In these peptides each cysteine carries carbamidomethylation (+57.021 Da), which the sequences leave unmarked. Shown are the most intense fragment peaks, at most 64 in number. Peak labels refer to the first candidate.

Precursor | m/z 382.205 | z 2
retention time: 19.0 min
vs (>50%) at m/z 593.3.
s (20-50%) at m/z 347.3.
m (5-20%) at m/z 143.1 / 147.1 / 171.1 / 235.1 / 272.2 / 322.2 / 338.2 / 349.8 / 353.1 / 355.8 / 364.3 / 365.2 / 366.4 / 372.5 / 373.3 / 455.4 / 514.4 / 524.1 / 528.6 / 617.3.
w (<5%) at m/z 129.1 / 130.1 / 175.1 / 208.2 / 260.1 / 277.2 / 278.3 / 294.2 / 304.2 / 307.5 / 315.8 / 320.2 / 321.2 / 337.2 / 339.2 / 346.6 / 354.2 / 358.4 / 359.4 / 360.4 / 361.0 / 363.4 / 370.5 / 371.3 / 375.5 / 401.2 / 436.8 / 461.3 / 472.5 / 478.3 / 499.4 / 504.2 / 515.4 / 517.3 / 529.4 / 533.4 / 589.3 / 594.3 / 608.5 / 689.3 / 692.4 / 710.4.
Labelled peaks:
y1 147.1
y2 260.1
y4 478.3
y5 593.3
b2 171.1
b5 504.2
b6 617.3
y1-H2O 129.1
y1-NH3 130.1
a2 143.1
prec-H2O 2+ 373.3
y5 isotope 594.3
Best hit: AVDM[Oxidation]AIK
Confidence: 95%
Could also be: none
Chemical formula: C32H58N8O11S
Monoisotopic mass: 762.3946 Da
Matched intensity: 41%
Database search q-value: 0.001
Protein: Murein polymerase (ponA2, A0A5R1Z6W3)
Protein's organism: Mycobacterium tuberculosis
Precursor neutral mass: 762.395 Da
Residues the ladder does not order: A1-V2, M4-A5

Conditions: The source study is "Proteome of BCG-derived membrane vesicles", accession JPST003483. This one is from Mycobacterium tuberculosis variant bovis BCG. Recorded for this sample: strain: BCG; material: membrane vesicles; extract: SDS-PAGE in-gel tryptic digest. Protease for the digest: trypsin. Instrument = LTQ Orbitrap Velos Pro. The fragment scans are low resolution (about ±0.5 m/z).